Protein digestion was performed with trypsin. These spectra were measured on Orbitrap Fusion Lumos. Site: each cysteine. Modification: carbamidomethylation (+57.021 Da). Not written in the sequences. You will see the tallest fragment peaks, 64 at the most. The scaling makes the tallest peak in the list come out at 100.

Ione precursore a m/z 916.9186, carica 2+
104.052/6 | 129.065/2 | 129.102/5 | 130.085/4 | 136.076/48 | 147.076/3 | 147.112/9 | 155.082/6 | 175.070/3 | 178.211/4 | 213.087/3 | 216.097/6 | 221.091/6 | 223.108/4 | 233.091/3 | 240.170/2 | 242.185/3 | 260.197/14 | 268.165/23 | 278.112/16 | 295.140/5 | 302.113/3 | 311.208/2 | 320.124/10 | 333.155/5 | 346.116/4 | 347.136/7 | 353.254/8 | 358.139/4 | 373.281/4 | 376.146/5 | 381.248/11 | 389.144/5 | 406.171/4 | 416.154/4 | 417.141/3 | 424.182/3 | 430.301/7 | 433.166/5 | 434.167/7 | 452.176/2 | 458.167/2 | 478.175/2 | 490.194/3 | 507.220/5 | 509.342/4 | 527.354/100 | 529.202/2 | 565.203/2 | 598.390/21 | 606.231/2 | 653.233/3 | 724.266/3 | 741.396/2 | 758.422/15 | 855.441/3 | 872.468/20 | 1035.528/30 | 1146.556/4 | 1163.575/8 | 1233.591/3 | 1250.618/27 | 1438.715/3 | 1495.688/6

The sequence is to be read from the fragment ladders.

The uncharged mass of the precursor at m/z 916.9186 (2+) is 1831.823 Da.

y ladder (C-terminus first), start = water + proton (19.018):
y1 147.112: +128.094 = K
y2 260.197: +113.085 = L/I
y3 373.281: +113.084 = L/I
y4 430.301: +57.020 = G
y5 527.354: +97.053 = P
y6 598.390: +71.036 = A
y7 758.422: +160.032 = C(+57.02)
y8 872.468: +114.046 = N
y9 1035.528: +163.060 = Y
y10 1163.575: +128.047 = Q
y11 1250.618: +87.043 = S
y? 1495.688: +245.070 = a gap (could be M + N, in either order)
Difference between MH+ and the last y ion: 337.14 = a gap (residues unknown)

Take a proton (1.007) as the start and read the b series from the N-terminus:
b2 175.070: +174.063 = perhaps S + S
b? 452.176: +277.106 = a gap (could be N + Y, in either order)

Given the precursor mass, the b ion at 175.070 and the y ion at 1495.688 break bonds that are 163.08 apart: Y
Given the precursor mass, the b ion at 452.176 and the y ion at 1495.688 break bonds that are 114.03 apart: perhaps N, or G + G
Given the precursor mass, the b ion at 452.176 and the y ion at 1250.618 break bonds that are 131.04 apart: M

These steps get as far as [gap 174.063]Y[gap 114.03]MSQYNCAPGLLK, leaving the gaps open. Mass does not tell L from I, so L stands for either.

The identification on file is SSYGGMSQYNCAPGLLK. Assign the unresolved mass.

The gap of 174.063 is SS, calculated 174.064.
The gap of 114.03 is GG, calculated 114.043.
The whole peptide comes to 1831.823 Da, against 1831.823 measured.

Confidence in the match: almost certain
Peak identities:
147.11,y1
260.20,y2
373.28,y3
430.30,y4
527.35,y5
598.39,y6
758.42,y7
872.47,y8
1035.53,y9
1163.58,y10
1250.62,y11
1495.69,y14
175.07,b2
452.18,b5
129.10,y1-H2O
130.09,y1-NH3
242.19,y2-H2O
741.40,y7-NH3
855.44,y8-NH3
1146.56,y10-NH3
1233.59,y11-NH3
320.12,b3-H2O
434.17,b5-H2O
565.20,b6-H2O
147.08,a2
424.18,a5
155.08,int(PG)
216.10,int(SQ)
221.09,int(YG)
268.17,int(PGL)
278.11,int(YN)
346.12,int(NCA)
347.14,int(MSQ)
381.25,int(PGLL)
406.17,int(QYN)
104.05,immonium M
136.08,immonium Y